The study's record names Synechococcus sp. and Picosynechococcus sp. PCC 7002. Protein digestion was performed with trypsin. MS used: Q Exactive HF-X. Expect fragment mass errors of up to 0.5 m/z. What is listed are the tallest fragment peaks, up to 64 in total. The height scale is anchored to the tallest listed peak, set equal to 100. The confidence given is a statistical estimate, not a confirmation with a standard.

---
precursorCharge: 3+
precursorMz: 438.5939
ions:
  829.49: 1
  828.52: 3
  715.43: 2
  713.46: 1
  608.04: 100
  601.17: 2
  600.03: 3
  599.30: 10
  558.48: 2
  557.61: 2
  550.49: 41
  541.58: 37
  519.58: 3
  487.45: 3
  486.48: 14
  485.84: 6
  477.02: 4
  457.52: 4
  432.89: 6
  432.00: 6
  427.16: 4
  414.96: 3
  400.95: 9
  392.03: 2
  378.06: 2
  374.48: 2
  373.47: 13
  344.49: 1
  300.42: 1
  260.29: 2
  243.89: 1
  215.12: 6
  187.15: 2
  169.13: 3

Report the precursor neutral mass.
First m/z − 1.00728, then × 3: 1312.760 Da.

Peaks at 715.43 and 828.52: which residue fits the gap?
Taking the difference yields 113.09, in agreement with leucine or isoleucine (L/I), residue mass 113.08.

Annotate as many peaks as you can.
608.04 -> y10 2+, 550.49 -> y9 2+, 541.58 -> y9-H2O 2+, 486.48 -> y4, 373.47 -> y3, 215.12 -> b2, 485.84 -> y8 2+, 477.02 -> y8-H2O 2+, 414.96 -> b7 2+, 487.45 -> y4 isotope, 828.52 -> b7, 374.48 -> y3 isotope, 715.43 -> b6, 260.29 -> y2, 829.49 -> b7 isotope

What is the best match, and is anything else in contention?
VDEEKNLLLIK (confidence 99%)

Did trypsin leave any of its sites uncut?
1, after K5.

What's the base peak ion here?
The identity of the m/z 608.04 peak is y10 2+: the last 10 residues (DEEKNLLLIK), charge 2+.

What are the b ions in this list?
b2, b6 and b7.